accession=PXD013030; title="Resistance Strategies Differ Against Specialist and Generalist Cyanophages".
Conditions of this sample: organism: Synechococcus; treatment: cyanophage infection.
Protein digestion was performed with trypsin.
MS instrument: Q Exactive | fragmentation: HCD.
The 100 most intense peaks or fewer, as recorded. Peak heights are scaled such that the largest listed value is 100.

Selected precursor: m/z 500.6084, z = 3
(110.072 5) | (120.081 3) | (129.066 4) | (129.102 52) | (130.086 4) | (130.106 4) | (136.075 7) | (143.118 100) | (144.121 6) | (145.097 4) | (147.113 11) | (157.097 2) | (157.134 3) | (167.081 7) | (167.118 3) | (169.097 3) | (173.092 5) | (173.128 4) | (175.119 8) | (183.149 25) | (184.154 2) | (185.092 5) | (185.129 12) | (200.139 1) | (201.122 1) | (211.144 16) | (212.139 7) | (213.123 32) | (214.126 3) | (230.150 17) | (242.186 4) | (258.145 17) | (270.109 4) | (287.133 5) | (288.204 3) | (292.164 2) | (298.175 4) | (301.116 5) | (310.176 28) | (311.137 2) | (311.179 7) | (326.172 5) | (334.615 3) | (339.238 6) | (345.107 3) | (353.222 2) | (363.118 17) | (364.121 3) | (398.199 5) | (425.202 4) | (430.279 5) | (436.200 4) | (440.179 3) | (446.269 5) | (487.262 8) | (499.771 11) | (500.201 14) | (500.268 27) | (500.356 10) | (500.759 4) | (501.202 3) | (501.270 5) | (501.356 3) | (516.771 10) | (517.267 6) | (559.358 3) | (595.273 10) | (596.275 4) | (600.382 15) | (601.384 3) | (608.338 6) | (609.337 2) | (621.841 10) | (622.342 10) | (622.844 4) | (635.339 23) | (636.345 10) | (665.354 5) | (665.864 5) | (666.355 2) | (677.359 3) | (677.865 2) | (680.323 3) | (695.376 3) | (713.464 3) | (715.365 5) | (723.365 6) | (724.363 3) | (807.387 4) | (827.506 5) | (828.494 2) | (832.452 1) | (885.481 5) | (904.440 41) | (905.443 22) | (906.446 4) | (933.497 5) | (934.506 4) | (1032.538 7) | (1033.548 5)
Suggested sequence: [Carbamidomethyl]-LSPIKPGDPIDYK
Certainty: 85%
Competing matches: anything else [15%]
Molecular formula: C69H110N16O21; Explained intensity: 61%; Backbone bonds with an ion: 9 of 12; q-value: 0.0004; Stretches of unproven order: P3-I4, G7-D8, P9-I10
Identified fragments:
m/z 129.102: y1-H2O
m/z 130.086: y1-NH3
m/z 130.106: y1-H2O 13C
m/z 136.075: imm. Y
m/z 143.118: a1
m/z 144.121: a1 13C
m/z 147.113: y1
m/z 157.097: SP-CO internal
m/z 167.081: SP-H2O internal
m/z 183.149: PI-CO internal
m/z 184.154: PI-CO internal 13C
m/z 185.092: SP internal
m/z 211.144: PI internal
m/z 230.150: a2
m/z 242.186: IK internal
m/z 258.145: b2
m/z 270.109: PGD internal
m/z 292.164: y2-H2O
m/z 298.175: SPI internal
m/z 310.176: y2
m/z 311.179: y2 13C
m/z 326.172: DPI internal
m/z 339.238: PIK internal
m/z 425.202: y3
m/z 516.771: y9^2
m/z 595.273: PGDPID internal
m/z 596.275: PGDPID internal 13C
m/z 608.338: PIKPGD internal
m/z 609.337: PIKPGD internal 13C
m/z 621.841: y11^2
m/z 622.342: y11^2 13C
m/z 622.844: y11^2 13C2
m/z 635.339: y5
m/z 636.345: y5 13C
m/z 665.354: y12^2
m/z 677.359: b12^2
m/z 677.865: b12^2 13C
m/z 807.387: y7
m/z 904.440: y8
m/z 905.443: y8 13C
m/z 906.446: y8 13C2
m/z 1032.538: y9
m/z 1033.548: y9 13C